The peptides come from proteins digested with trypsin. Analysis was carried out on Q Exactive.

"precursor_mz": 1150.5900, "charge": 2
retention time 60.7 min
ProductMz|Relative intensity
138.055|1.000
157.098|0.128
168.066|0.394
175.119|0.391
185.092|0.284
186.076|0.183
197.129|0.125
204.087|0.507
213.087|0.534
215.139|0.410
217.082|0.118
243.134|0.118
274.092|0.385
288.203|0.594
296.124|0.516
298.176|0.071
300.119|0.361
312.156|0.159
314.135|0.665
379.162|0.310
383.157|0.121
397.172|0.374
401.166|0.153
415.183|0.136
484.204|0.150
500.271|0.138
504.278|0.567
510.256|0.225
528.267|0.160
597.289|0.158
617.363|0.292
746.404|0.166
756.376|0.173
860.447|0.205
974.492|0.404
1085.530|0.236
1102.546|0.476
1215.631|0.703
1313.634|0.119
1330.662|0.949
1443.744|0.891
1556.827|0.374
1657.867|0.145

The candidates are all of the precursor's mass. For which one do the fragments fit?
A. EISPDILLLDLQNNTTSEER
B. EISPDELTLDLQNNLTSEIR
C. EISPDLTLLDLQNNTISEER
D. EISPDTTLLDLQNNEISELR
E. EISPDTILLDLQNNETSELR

The peptide is EISPDTTLLDLQNNEISELR (D). The b and y ions that match come to 2 for A, 4 for B, 3 for C, 15 for D and 6 for E.

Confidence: secure
Annotation:
| m/z | ion |
|---|---|
| 1330.662 | y11 |
| 1443.744 | y12 |
| 1215.631 | y10 |
| 314.135 | int. PDT |
| 288.203 | y2 |
| 504.278 | y4 |
| 213.087 | int. PD |
| 296.124 | int. PDT-H2O |
| 1102.546 | y9 |
| 215.139 | a2 |
| 974.492 | y8 |
| 175.119 | y1 |
| 1556.827 | y13 |
| 300.119 | int. SPD |
| 617.363 | y5 |
| 185.092 | int. SP |
| 1085.530 | b10 |
| 860.447 | y7 |
| 746.404 | y6 |
| 528.267 | int. PDTTL |
| 312.156 | b3-H2O |
| 401.166 | int. SPDT |
| 1657.867 | y14 |
| 415.183 | int. PDTT |
| 157.098 | int. SP-CO |
| 1313.634 | y11-NH3 |
| 217.082 | int. DT |
| 243.134 | b2 |
| 298.176 | int. ISP |